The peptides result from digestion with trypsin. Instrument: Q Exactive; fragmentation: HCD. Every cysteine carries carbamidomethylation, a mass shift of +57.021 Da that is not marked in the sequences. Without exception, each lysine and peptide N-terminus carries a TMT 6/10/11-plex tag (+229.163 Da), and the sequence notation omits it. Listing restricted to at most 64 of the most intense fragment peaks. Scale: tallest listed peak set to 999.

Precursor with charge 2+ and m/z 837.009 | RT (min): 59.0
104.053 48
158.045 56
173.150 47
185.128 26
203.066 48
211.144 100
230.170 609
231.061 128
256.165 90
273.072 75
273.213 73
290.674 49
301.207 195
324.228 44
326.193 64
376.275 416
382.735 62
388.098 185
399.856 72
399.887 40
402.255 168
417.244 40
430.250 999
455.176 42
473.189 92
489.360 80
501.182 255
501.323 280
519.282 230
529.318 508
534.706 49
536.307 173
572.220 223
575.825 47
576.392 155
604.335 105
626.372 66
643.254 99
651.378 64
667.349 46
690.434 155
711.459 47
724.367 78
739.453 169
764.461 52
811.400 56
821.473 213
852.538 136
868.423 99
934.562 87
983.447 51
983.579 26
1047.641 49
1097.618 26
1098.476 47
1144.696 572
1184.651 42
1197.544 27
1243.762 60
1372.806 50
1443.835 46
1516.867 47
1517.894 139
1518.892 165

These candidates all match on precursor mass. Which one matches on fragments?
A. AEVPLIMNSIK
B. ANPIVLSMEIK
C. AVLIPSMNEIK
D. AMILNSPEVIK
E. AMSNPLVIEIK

It's A: AEVPLIMNSIK.

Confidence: confident
Assignments: 376.275 y1 +K, 489.360 y2 +I, 576.392 y3 +S, 690.434 y4 +N, 821.473 y5 +M, 934.562 y6 +I, 1047.641 y7 +L, 1144.696 y8 +P, 1243.762 y9 +V, 1372.806 y10 +E, 301.207 b1 +A, 430.250 b2 +E, 529.318 b3 +V, 626.372 b4 +P, 739.453 b5 +L, 852.538 b6 +I, 983.579 b7 +M, 1097.618 b8 +N, 1184.651 b9 +S, 273.213 a1, 402.255 a2, 501.323 a3, 711.459 a5, 211.144 int. PL, 324.228 int. PLI, 104.053 M immonium, 230.170 cleaved tag